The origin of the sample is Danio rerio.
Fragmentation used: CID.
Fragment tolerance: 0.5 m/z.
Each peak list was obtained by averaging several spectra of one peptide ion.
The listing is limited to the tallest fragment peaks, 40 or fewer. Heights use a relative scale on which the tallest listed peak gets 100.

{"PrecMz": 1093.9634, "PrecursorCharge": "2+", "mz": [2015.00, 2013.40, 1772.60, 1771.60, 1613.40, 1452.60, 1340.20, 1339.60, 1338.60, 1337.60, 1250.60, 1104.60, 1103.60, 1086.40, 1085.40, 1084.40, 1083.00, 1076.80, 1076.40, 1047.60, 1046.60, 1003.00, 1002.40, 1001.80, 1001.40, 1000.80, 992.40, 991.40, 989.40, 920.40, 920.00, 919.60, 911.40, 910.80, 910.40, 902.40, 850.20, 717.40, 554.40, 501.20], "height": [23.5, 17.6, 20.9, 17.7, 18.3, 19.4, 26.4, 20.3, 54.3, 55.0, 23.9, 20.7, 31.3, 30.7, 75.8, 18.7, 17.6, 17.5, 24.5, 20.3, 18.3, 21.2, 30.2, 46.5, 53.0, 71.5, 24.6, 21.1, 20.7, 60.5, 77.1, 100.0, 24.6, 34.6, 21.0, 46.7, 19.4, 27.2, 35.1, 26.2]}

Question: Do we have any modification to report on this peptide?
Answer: Yes. Mods: carbamidomethylation on C6.

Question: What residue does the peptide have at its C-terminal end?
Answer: R, arginine.

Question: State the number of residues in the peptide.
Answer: Length: 19 residues.

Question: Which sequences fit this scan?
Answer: GEYPQC(+57.02)DSFGGSNAYHIER
Chance of being right: 0.99
Lower-ranked matches: none found

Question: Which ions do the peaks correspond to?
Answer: y16^2+ = 919.60; p-H2O^2+ = 1085.40; y17^2+ = 1000.80; y12 = 1337.60; y12 13C = 1338.60; y7 = 902.40; y4 = 554.40; y10 = 1103.60; y5 = 717.40; y11 = 1250.60; y16-H2O^2+ = 910.40; y8 = 989.40; y10 13C = 1104.60; b7 = 850.20; y13 or b14-H2O = 1452.60; b9 = 1084.40; y9 = 1046.60

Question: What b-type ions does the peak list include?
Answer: b7 and b9.

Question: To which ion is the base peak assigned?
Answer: At m/z 919.60: y16^2+, corresponding to the last 16 residues (PQCDSFGGSNAYHIER), charge 2+.

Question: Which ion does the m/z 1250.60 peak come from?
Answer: m/z 1250.60 is identified as y11, representing the last 11 residues (FGGSNAYHIER), charge 1+.